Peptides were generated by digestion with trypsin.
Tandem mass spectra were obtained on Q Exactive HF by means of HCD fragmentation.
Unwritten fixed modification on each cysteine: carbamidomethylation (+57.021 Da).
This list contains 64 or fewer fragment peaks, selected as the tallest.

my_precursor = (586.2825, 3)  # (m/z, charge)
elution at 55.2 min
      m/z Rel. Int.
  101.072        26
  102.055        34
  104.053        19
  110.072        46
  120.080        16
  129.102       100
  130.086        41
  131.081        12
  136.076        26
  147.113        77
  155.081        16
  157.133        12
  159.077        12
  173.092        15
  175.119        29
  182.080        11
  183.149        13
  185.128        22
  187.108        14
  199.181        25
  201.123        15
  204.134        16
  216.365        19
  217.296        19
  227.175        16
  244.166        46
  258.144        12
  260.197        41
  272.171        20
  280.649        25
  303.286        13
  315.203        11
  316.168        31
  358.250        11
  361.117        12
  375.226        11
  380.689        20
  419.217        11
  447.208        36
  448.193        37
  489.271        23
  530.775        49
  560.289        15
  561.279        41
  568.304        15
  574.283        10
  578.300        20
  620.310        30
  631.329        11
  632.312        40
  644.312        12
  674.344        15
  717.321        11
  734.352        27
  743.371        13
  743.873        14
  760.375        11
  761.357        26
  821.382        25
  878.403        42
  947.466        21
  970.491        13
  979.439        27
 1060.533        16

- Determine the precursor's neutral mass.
  Result 1755.826 Da; calc: (m/z − 1.00728) × 3.

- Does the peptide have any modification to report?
  No modifications to list.

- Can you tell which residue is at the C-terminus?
  K, lysine.

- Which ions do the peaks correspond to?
  y1 +K (147.113) | y2 +L (260.197) | y3 +D (375.226) | y4 +N (489.271) | y5 +M (620.310) | y6 +N (734.352) | y7 +S (821.382) | y8 +G (878.403) | y9 +T (979.439) | b5 (578.300) | y1-H2O (129.102) | y1-NH3 (130.086) | y6-NH3 (717.321) | b4-H2O (447.208) | b4-NH3 (448.193) | b5-H2O (560.289) | b5-NH3 (561.279) | b5-H2O^2+ (280.649) | b6-H2O (631.329) | b6-NH3 (632.312) | b6-H2O^2+ (316.168) | b7-H2O (760.375) | b7-NH3 (761.357) | b7-H2O^2+ (380.689) | a1 (101.072) | internal-TG-CO (131.081) | internal-LA-CO (157.133) | internal-TG (159.077) | internal-LA (185.128) | internal-MND (361.117) | immonium E (102.055) | immonium M (104.053) | immonium H (110.072)

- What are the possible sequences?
  QAQHLAETGSNMNDLK
Match probability: 99%
Not ruled out: n/a

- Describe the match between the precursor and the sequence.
  The theoretical m/z is 586.2809, which gives an error of +2.7 ppm.